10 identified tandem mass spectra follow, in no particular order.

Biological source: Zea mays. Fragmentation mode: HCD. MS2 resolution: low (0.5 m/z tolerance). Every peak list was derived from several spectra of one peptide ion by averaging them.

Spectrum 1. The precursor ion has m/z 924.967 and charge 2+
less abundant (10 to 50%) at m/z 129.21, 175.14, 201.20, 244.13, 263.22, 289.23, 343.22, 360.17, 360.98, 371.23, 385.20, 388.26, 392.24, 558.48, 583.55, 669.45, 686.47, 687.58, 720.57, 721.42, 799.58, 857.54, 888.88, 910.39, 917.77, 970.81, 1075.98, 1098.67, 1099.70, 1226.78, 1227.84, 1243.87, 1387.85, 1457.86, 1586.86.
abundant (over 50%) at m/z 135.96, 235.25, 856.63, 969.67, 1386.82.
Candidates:
- YVEAC(+57.02)QELGLQGINVR: very high, 99%
Peak annotations: 175.14: y1, 235.25: a2, 263.22: b2, 371.23: y3-NH3, 388.26: y3, 392.24: b3, 558.48: y5, 669.45: y6-NH3, 686.47: y6, 687.58: y6+i, 720.57: y13-H2O²⁺, 799.58: y7, 856.63: y8, 857.54: y8+i, 969.67: y9, 970.81: y9+i, 1098.67: y10, 1099.70: y10+i, 1226.78: y11, 1227.84: y11+i, 1386.82: y12, 1387.85: y12+i, 1457.86: y13, 1586.86: y14

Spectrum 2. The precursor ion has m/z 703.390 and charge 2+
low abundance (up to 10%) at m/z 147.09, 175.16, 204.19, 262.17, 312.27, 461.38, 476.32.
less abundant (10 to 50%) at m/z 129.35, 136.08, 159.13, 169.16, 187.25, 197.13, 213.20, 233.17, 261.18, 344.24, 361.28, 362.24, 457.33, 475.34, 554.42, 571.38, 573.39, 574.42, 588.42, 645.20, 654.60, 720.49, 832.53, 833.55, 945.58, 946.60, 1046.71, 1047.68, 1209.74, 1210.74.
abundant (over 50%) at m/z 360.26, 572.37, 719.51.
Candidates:
- VPYTLLFPDVGGK: very high, 99%
Peak annotations: 136.08: imm. Y, 147.09: y1, 169.16: a2, 187.25: y2-NH3, 197.13: b2, 204.19: y2, 261.18: y3, 360.26: y4 or b3, 457.33: y5-H2O, 461.38: b4, 475.34: y5, 476.32: y5+i, 554.42: y6-H2O, 572.37: y6, 573.39: y6+i, 574.42: b5, 719.51: y7, 720.49: y7+i, 832.53: y8, 833.55: y8+i, 945.58: y9, 946.60: y9+i, 1046.71: y10, 1209.74: y11

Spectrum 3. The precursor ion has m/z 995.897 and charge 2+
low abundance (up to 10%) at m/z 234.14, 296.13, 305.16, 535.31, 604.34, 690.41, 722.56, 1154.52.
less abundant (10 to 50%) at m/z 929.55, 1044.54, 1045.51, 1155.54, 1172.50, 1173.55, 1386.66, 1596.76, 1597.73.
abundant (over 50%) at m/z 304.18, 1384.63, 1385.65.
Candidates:
- YC(+57.02)APDPDQDFSQGYDGR: high, 90%
Peak annotations: 296.13: a2, 929.55: y8, 1044.54: y9, 1045.51: y9+i, 1154.52: y10-H2O, 1155.54: y10-NH3, 1172.50: y10, 1173.55: y10+i, 1384.63: y12, 1385.65: y12+i, 1596.76: y14, 1597.73: y14+i

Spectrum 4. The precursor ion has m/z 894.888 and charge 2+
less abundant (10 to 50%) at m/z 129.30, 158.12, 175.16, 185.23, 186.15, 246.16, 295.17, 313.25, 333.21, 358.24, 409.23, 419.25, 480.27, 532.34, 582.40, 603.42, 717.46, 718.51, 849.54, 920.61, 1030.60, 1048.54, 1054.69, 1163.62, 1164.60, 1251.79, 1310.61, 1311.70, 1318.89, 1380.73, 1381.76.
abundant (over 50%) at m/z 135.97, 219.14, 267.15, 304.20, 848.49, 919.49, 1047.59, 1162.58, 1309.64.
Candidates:
- YMNAFDQAMNALDER: very high, 99%
Peak annotations: 158.12: y1-NH3, 175.16: y1, 267.15: a2, 295.17: b2, 304.20: y2, 409.23: b3, 419.25: y3, 480.27: b4, 532.34: y4, 603.42: y5, 717.46: y6, 718.51: y6+i, 848.49: y7, 849.54: y7+i, 919.49: y8, 920.61: y8+i, 1030.60: y9-NH3, 1047.59: y9, 1048.54: y9+i, 1162.58: y10, 1163.62: y10+i, 1309.64: y11, 1310.61: y11+i, 1380.73: y12, 1381.76: y12+i

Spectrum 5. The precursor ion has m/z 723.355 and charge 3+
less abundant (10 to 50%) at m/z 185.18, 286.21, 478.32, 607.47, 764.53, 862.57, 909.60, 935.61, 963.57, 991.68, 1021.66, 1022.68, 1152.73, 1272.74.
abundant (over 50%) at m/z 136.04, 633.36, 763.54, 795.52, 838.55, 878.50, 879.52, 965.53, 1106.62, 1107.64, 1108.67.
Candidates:
- VWVHIQVEDPSFVNDNNR: high, 90%
Peak annotations: 286.21: b2, 607.47: a5, 763.54: b6, 764.53: b6+i, 862.57: b7, 878.50: y7, 879.52: y7+i, 963.57: a8, 965.53: y8, 991.68: b8, 1106.62: b9, 1107.64: b9+i, 1272.74: b11-H2O

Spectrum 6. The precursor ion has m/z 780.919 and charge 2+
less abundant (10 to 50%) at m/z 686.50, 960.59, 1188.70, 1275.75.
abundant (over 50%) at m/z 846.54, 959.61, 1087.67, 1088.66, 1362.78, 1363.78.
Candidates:
- VVSSTGALC(+57.02)LSEIPK: very high, 99%
Peak annotations: 686.50: y6, 846.54: y7, 959.61: y8, 960.59: y8+i, 1087.67: y10, 1088.66: y10+i, 1188.70: y11, 1275.75: y12, 1362.78: y13, 1363.78: y13+i

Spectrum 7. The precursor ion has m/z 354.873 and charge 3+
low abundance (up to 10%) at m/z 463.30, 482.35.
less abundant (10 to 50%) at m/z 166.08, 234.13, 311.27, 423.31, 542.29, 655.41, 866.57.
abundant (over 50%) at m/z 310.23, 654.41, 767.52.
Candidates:
- VPVLLHGDGR: high, 90%
Peak annotations: 482.35: y9²⁺, 654.41: y6, 655.41: y6+i, 767.52: y7, 866.57: y8

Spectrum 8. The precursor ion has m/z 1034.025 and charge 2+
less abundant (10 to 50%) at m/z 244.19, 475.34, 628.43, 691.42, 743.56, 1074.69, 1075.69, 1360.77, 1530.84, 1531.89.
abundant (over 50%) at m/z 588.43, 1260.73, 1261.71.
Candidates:
- YM(+15.99)LLGNVGESDNGIIQLSK: high, 90%
Peak annotations: 475.34: y4, 588.43: y5, 691.42: b6-NH3, 1074.69: y10, 1075.69: y10+i, 1260.73: y12, 1261.71: y12+i, 1530.84: y15, 1531.89: y15+i

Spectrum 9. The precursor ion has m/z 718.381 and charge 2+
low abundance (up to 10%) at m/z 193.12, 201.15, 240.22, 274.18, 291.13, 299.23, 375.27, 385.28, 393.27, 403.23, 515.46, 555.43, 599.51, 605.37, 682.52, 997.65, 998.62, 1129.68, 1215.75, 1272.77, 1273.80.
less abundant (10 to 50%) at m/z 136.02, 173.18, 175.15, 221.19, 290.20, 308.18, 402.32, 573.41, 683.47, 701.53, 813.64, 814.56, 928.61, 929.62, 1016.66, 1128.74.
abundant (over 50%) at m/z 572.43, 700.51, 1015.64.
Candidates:
- YGSLSDLQGIQVR: very high, 99%
Peak annotations: 175.15: y1, 193.12: a2, 221.19: b2, 274.18: y2, 290.20: b3-H2O, 308.18: b3, 385.28: y3-NH3, 393.27: a4, 402.32: y3, 515.46: y4, 555.43: y5-NH3, 572.43: y5, 573.41: y5+i, 599.51: y11-H2O²⁺, 605.37: b6-H2O, 682.52: y6-H2O, 683.47: y6-NH3, 700.51: y6, 701.53: y6+i, 813.64: y7, 814.56: y7+i, 928.61: y8, 929.62: y8+i, 997.65: y9-H2O, 998.62: y9-NH3, 1015.64: y9, 1016.66: y9+i, 1128.74: y10, 1129.68: y10+i, 1215.75: y11, 1272.77: y12, 1273.80: y12+i

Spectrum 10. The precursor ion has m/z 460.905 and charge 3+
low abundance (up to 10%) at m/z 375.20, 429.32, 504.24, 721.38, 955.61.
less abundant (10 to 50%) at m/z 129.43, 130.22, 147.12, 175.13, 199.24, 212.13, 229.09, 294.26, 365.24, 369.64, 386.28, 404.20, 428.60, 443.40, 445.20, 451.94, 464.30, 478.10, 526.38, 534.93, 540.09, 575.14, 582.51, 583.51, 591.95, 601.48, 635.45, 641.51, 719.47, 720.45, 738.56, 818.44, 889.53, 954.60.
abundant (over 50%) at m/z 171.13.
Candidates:
- VVNNSEHHVAFK: very high, 99%
Peak annotations: 147.12: y1, 171.13: a2, 199.24: b2, 294.26: y2, 365.24: y3, 369.64: y6²⁺, 464.30: y4, 478.10: y8²⁺, 534.93: y9²⁺, 583.51: y5-H2O, 591.95: y10²⁺, 601.48: y5, 641.51: y11²⁺, 738.56: y6, 954.60: y8, 955.61: y8+i